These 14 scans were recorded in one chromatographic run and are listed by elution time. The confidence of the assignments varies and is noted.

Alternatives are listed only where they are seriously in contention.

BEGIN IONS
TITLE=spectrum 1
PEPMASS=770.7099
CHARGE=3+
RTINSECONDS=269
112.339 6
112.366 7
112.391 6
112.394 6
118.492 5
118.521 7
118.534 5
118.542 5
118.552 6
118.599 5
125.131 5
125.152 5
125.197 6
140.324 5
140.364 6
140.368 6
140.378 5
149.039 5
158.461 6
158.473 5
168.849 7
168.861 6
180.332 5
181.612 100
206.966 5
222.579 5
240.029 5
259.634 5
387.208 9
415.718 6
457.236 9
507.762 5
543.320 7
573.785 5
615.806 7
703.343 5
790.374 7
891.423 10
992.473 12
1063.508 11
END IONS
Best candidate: [TMTpro]-TADHYWTDPSADELVQR as its M+2 isotope
Match probability: 40%
Runners-up: none of these, 60%
Fragment assignments:
- 790.374: y13++
- 615.806: y11++
- 415.718: y7++
- 507.762: y9++

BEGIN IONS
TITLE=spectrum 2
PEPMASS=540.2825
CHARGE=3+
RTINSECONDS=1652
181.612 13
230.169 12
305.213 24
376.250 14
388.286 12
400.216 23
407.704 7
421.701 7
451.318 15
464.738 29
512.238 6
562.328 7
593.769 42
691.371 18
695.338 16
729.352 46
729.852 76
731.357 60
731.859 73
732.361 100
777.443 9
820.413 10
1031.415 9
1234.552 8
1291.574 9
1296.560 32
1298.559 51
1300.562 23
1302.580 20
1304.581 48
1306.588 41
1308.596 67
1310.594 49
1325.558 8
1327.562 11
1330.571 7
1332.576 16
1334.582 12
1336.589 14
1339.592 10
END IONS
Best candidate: [TMTpro]-AWEEYYK[TMTpro] plus a sodium ion in place of a proton (+21.982 Da), site not determined
Match probability: 40%
Runners-up: none of these, 60%
Fragment assignments:
- 464.738: y4++
- 305.213: intact tag
- 691.371: b3+
- 451.318: y1+
- 376.250: b1+
- 777.443: y3+
- 562.328: b2+

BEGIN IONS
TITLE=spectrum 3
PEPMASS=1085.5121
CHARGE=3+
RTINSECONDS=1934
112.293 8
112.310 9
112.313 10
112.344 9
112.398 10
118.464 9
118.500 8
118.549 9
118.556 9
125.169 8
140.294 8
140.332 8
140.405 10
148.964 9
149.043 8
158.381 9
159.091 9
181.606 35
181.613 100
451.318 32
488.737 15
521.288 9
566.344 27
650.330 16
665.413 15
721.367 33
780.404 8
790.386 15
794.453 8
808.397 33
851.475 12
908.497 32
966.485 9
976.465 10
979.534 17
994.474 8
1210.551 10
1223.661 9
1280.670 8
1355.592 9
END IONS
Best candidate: [TMTpro]-SEEASWSESGVSSSSGDGPFAGGEVDK[TMTpro] as its M+1 isotope
Match probability: 99%
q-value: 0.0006; Protein match: GRIP and coiled-coil domain-containing protein 1 (GCC1, Q96CN9); Protein's organism: Homo sapiens
Fragment assignments:
- 808.397: b5+
- 721.367: b4+
- 451.318: y1+
- 908.497: y6+
- 566.344: y2+
- 979.534: y7+
- 650.330: b3+
- 790.386: b5-H2O+
- 665.413: y3+
- 851.475: y5+
- 976.465: b6-H2O+
- 1210.551: b8+
- 966.485: a6+
- 521.288: b2+
- 1223.661: y9+
- 159.091: imm(W)
- 1280.670: y10+
- 794.453: y4+
- 994.474: b6+
- 780.404: a5+

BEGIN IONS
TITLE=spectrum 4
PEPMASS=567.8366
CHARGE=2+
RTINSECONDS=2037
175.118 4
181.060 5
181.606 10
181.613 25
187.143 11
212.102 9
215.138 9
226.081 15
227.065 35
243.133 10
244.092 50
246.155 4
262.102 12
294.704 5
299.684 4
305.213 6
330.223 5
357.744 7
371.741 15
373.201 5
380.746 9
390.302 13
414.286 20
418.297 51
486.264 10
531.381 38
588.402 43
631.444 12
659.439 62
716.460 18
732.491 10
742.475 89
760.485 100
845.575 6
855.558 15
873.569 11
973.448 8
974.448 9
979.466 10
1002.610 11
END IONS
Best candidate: [TMTpro]-ILGATIEN
Match probability: 95%
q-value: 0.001
Fragment assignments:
- 760.485: b5+
- 742.475: b5-H2O+
- 659.439: b4+
- 418.297: b1+
- 244.092: y2-H2O+
- 588.402: b3+
- 531.381: b2+
- 855.558: b6-H2O+
- 390.302: a1+
- 262.102: y2+
- 631.444: a4+
- 873.569: b6+
- 1002.610: b7+
- 187.143: int TI-CO
- 243.133: int IE
- 732.491: a5+
- 215.138: int TI
- 305.213: intact tag
- 845.575: a6+

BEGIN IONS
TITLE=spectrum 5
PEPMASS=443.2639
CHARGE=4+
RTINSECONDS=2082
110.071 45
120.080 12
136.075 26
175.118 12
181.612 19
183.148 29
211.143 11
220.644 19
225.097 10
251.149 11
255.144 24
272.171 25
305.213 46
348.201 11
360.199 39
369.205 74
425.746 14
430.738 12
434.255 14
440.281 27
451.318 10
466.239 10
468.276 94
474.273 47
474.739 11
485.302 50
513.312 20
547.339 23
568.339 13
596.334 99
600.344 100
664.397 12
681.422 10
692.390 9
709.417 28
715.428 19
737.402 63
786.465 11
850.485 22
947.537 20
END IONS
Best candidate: [TMTpro]-YQILPLHSQIPR as its M+1 isotope
Match probability: 99%
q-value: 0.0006; Protein match: ATP-dependent RNA helicase A (DHX9, Q08211); Protein's organism: Homo sapiens
Fragment assignments:
- 600.344: y5+
- 596.334: b2+
- 468.276: b1+
- 369.205: y6++
- 737.402: y6+
- 474.273: y8++
- 305.213: intact tag
- 110.071: imm(H)
- 360.199: y6-H2O++
- 183.148: int LP-CO
- 709.417: b3+
- 440.281: a1+
- 136.075: imm(Y)
- 272.171: y2+
- 255.144: y2-NH3+
- 850.485: y7+
- 947.537: y8+
- 513.312: y4+
- 425.746: y7++
- 568.339: a2+
- 175.118: y1+
- 251.149: int LH
- 348.201: int PLH
- 211.143: int LP
- 225.097: int HS
- 466.239: int LHSQ
- 681.422: a3+
- 692.390: b3-NH3+

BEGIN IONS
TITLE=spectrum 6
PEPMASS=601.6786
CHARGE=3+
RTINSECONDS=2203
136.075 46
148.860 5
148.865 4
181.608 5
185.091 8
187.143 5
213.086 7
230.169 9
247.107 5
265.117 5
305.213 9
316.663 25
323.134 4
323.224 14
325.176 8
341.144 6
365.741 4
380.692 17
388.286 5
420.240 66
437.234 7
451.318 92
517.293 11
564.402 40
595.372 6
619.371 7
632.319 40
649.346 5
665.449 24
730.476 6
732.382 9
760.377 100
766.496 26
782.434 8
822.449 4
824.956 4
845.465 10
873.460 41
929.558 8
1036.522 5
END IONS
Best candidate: [TMTpro]-DPDQLYTTLK[TMTpro] as its M+1 isotope
Match probability: 99%
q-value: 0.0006; Protein match: Histone acetyltransferase KAT2A (KAT2A, Q92830); Protein's organism: Homo sapiens
Fragment assignments:
- 760.377: b4+
- 451.318: y1+
- 420.240: b1+
- 136.075: imm(Y)
- 873.460: b5+
- 632.319: b3+
- 564.402: y2+
- 766.496: y4+
- 665.449: y3+
- 517.293: b2+
- 845.465: a5+
- 305.213: intact tag
- 732.382: a4+
- 185.091: int PD-CO
- 929.558: y5+
- 213.086: int PD
- 341.144: int PDQ
- 247.107: int YT-H2O
- 265.117: int YT
- 1036.522: b6+

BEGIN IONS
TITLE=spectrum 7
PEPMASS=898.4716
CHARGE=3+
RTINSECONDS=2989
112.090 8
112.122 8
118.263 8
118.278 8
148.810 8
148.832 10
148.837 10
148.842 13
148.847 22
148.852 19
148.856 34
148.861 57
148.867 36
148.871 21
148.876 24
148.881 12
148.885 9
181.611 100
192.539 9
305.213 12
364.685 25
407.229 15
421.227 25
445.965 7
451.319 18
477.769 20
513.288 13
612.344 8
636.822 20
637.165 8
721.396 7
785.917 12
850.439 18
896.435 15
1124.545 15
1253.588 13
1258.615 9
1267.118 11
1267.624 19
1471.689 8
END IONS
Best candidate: [TMTpro]-HGNDLLAMDAIQGC[Carbamidomethyl]DVNLK[TMTpro] as its M+1 isotope
Match probability: 75%
Runners-up: none of these, 25%
Fragment assignments:
- 364.685: b4++
- 421.227: b5++
- 477.769: b6++
- 451.319: y1+
- 513.288: b7++
- 305.213: intact tag

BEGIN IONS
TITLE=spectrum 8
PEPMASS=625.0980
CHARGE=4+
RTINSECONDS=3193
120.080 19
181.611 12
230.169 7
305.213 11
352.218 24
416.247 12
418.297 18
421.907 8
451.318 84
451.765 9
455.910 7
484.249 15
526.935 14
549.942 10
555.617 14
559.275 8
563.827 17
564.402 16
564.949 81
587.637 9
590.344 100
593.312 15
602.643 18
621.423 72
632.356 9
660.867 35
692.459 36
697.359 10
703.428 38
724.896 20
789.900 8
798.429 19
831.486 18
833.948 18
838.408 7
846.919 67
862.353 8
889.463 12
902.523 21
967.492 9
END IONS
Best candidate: unknown

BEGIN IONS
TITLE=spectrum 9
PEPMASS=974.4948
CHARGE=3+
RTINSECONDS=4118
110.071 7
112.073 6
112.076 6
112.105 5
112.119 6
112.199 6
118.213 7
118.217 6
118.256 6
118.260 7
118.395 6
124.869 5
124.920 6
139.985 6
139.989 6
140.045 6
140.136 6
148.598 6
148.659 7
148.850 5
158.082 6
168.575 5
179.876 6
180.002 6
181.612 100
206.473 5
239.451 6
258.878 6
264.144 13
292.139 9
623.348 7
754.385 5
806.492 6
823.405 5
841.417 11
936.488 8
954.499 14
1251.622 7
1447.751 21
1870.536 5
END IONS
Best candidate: [TMTpro]-GFNMSIPMPGHPVNFSSVTLEQAR as its M+1 isotope
Match probability: 90%
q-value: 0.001; Protein match: Ubiquitin-like modifier-activating enzyme ATG7 (ATG7, O95352); Protein's organism: Homo sapiens
Fragment assignments:
- 1447.751: y13+
- 954.499: b6+
- 841.417: b5+
- 292.139: int PGH
- 936.488: b6-H2O+
- 1251.622: y11+
- 110.071: imm(H)
- 623.348: b3+
- 754.385: b4+
- 823.405: b5-H2O+

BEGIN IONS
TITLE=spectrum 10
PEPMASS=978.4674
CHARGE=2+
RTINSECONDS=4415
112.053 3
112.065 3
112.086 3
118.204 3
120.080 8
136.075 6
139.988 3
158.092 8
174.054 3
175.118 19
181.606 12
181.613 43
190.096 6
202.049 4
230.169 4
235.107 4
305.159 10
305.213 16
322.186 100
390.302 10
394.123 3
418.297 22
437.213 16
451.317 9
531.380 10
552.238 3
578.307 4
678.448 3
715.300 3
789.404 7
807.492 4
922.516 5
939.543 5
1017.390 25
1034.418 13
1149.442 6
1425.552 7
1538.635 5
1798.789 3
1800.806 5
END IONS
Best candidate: [TMTpro]-LLFEDW[Dioxidation]TYDDFR
Match probability: 90%
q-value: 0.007; Protein match: Chitinase domain-containing protein 1 (CHID1, Q9BWS9); Protein's organism: Homo sapiens
Fragment assignments:
- 322.186: y2+
- 1017.390: y7-NH3+
- 418.297: b1+
- 175.118: y1+
- 437.213: y3+
- 305.213: intact tag
- 1034.418: y7+
- 305.159: y2-NH3+
- 390.302: a1+
- 531.380: b2+
- 158.092: y1-NH3+
- 120.080: imm(F)
- 1425.552: y10+
- 136.075: imm(Y)
- 1149.442: y8+
- 922.516: b5+
- 1538.635: y11+
- 807.492: b4+
- 715.300: y5+
- 552.238: y4+
- 394.123: int YDD
- 678.448: b3+
- 112.086: imm(R-NH3)

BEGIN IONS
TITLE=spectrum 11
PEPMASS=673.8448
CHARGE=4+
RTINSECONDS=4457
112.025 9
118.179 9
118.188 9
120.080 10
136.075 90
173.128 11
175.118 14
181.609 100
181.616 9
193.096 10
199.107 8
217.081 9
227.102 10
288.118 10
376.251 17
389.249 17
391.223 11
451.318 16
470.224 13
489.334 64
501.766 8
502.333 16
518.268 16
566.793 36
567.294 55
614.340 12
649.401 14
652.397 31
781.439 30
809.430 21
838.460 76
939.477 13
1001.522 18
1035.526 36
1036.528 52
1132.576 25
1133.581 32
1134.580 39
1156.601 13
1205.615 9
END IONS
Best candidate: [TMTpro]-ALYEGYATVTDAPPEC[Carbamidomethyl]FLTLR as its M+1 isotope
Match probability: 99%
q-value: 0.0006; Protein match: Dipeptidyl peptidase 3 (DPP3, Q9NY33); Protein's organism: Homo sapiens
Fragment assignments:
- 136.075: imm(Y)
- 838.460: b5+
- 489.334: b2+
- 567.294: y9++ M+1
- 1036.528: y8+ M+1
- 1134.580: y9+ M+2
- 566.793: y9++
- 1035.526: y8+
- 1133.581: y9+ M+1
- 652.397: b3+
- 781.439: b4+
- 1132.576: y9+
- 809.430: y6+
- 1001.522: b6+
- 376.251: b1+
- 389.249: y3+
- 502.333: y4+
- 518.268: y8++
- 649.401: y5+
- 175.118: y1+
- 288.118: int TDA
- 227.102: int PE
- 120.080: imm(F)
- 217.081: int TD
- 199.107: int PE-CO

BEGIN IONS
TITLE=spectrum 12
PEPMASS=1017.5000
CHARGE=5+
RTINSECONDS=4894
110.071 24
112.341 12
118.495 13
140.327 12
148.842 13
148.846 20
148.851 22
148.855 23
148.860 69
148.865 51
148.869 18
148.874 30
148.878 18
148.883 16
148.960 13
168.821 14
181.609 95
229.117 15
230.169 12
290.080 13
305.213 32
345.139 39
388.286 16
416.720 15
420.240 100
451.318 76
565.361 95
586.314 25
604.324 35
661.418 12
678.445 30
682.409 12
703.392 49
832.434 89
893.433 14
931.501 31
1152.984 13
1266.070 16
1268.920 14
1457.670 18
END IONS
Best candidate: [TMTpro]-DPSVEVTQDLIDESEEERFEEMPETSHLIDLPTC[Carbamidomethyl]ELNK[TMTpro] as its M+1 isotope
Match probability: 90%
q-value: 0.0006; Protein match: Serine/threonine-protein phosphatase 4 regulatory subunit 3B (PPP4R3B, Q5MIZ7); Protein's organism: Homo sapiens
Fragment assignments:
- 420.240: b1+
- 565.361: y2+
- 832.434: b5+
- 451.318: y1+
- 703.392: b4+
- 345.139: int TQD
- 604.324: b3+
- 305.213: intact tag
- 931.501: b6+
- 678.445: y3+
- 110.071: imm(H)
- 229.117: int VE
- 1268.920: b30+++
- 290.080: int C[Carbamidomethyl]E
- 661.418: y3-NH3+

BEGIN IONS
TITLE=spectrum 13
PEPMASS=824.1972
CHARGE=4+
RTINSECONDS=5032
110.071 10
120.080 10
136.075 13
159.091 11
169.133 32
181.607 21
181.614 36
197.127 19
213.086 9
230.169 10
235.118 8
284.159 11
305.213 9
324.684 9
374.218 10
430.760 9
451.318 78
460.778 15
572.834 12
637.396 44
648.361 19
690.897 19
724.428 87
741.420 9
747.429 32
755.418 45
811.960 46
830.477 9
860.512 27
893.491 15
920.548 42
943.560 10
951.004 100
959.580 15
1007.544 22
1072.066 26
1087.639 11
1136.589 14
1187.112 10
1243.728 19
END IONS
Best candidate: [TMTpro]-SQQVIVQGVHELYDLEETPVSWK[TMTpro] as its M+1 isotope
Match probability: 99%
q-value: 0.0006
Fragment assignments:
- 951.004: b14++
- 724.428: y3+
- 451.318: y1+
- 811.960: b12++
- 755.418: b11++
- 637.396: y2+
- 920.548: y5+
- 169.133: int PV-CO
- 747.429: b4+
- 860.512: b5+
- 1072.066: b16++
- 1007.544: b15++
- 648.361: b3+
- 197.127: int PV
- 1243.728: b9+
- 690.897: b10++
- 460.778: y5++
- 893.491: b13++
- 959.580: b6+
- 1136.589: b17++
- 136.075: imm(Y)
- 284.159: int PVS
- 159.091: imm(W)
- 1087.639: b7+
- 110.071: imm(H)
- 1187.112: b18++
- 305.213: intact tag

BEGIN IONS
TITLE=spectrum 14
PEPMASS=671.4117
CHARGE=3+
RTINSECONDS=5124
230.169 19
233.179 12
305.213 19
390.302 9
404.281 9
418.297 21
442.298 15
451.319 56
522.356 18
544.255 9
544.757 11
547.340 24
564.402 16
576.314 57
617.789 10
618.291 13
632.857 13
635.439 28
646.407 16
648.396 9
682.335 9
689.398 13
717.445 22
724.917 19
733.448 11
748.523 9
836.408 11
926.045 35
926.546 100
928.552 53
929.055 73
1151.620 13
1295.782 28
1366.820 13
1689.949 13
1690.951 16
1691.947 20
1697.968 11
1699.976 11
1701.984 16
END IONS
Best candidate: [TMTpro]-LEVAPISDIIAIK[TMTpro] with a sodium ion in place of a proton (+21.982 Da) (unlocalised)
Match probability: 90%
Protein match: Electron transfer flavoprotein subunit alpha, mitochondrial (ETFA, P13804); Protein's organism: Homo sapiens
Fragment assignments:
- 451.319: y1+
- 1295.782: y9+
- 635.439: y3+
- 547.340: b2+
- 717.445: b4+
- 418.297: b1+
- 305.213: intact tag
- 646.407: b3+
- 564.402: y2+
- 1151.620: b8+
- 1366.820: y10+
- 733.448: y11++
- 648.396: y9++
- 748.523: y4+
- 390.302: a1+

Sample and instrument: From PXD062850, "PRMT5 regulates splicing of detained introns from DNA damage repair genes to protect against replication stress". Sample from Homo sapiens. Sample conditions: material: Merkel cell carcinoma cells. The peptides come from proteins digested with trypsin. Recorded with HCD fragmentation (instrument: Orbitrap Eclipse).